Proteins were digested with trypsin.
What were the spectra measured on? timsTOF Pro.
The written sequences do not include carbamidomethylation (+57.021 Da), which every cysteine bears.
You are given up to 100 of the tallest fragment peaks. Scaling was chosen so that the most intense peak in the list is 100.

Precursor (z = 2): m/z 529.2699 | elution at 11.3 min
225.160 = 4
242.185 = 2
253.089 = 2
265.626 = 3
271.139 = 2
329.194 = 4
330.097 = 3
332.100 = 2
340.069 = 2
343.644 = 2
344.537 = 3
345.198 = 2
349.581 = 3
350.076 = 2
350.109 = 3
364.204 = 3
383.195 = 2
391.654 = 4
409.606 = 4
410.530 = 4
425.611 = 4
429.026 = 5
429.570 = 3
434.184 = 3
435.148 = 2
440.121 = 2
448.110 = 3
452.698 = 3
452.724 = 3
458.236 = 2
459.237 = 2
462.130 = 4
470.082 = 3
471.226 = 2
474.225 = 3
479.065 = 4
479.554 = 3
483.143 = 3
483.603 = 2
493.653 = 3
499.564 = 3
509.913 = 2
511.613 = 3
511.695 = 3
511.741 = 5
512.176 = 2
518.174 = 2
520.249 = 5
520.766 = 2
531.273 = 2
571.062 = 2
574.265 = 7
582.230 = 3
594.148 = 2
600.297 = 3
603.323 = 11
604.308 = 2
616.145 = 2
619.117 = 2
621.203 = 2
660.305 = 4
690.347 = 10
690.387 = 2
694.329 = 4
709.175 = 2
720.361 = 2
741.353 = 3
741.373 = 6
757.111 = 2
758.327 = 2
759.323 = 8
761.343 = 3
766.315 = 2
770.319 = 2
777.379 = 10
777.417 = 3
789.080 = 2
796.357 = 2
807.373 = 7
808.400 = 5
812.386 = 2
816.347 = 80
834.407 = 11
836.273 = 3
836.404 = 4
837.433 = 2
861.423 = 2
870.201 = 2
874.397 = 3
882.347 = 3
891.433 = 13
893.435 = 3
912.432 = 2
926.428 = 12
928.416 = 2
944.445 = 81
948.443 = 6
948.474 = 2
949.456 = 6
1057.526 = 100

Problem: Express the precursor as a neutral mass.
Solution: Mass (neutral) 1056.525 Da, computed as (m/z − 1.00728) × 2.

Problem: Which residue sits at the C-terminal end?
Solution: R, arginine.

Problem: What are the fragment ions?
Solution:
  329.194 y3
  458.236 y4
  759.323 y7
  816.347 y8
  944.445 y9
  242.185 b2
  600.297 b6
  926.428 y9-18
  225.160 b2-17
  1057.526 precursor

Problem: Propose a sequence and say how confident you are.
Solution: IKGGEDEPGR
Estimated confidence: 98%
Other possibilities: n/a

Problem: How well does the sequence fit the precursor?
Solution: The m/z calculates to 529.2673, so the error is +5.0 ppm.

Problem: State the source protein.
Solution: Porin (CCNA_02982, A0A0H3CBY4), residues 268 to 277.

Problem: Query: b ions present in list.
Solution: b2 and b6.